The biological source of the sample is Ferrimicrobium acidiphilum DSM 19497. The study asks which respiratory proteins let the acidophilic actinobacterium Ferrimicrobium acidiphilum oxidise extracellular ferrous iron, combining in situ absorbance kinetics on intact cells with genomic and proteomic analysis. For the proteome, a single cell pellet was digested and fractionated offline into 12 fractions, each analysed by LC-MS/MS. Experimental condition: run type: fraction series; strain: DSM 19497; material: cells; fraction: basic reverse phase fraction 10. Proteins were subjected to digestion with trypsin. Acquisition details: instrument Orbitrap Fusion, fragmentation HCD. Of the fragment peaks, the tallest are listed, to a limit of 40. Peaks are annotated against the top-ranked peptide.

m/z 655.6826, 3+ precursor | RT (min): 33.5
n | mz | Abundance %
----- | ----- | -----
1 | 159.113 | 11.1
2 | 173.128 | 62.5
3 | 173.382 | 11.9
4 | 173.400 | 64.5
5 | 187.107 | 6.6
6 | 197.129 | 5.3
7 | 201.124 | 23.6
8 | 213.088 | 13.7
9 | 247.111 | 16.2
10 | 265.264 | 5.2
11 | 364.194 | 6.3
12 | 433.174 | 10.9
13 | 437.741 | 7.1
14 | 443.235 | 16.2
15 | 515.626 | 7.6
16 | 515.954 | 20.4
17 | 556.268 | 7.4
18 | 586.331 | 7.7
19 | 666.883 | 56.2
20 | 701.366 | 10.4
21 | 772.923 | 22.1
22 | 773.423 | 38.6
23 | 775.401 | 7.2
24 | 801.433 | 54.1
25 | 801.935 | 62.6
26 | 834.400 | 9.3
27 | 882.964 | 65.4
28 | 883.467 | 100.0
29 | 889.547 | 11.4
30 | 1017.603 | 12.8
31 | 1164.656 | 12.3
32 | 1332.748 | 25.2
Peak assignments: 889.55: y8, 1017.60: y9, 1164.66: y10, 1332.75: y12, 666.88: y12²⁺, 772.92: y14²⁺, 801.43: y15²⁺, 882.96: y16²⁺, 201.12: b2, 173.13: a2, 213.09: PD internal, 433.17: YGPD internal, 773.42: y14²⁺ isotope, 801.94: y15²⁺ isotope, 883.47: y16²⁺ isotope
Interpretation: SLYGPDPAFQSEITALKK
Certainty: 90%
Modified residues: none; Chemical formula: C90H141N21O28; Monoisotopic mass: 1964.0255 Da; Error: +0.2 ppm; Share of listed intensity explained: 72%; Cleavages seen: 7 of 17; From protein: ATP-dependent zinc metalloprotease FtsH (ftsH1, A0A0D8FZ00); Protein positions: 112-129; Organism: Ferrimicrobium acidiphilum; Observed mass: 1964.026 Da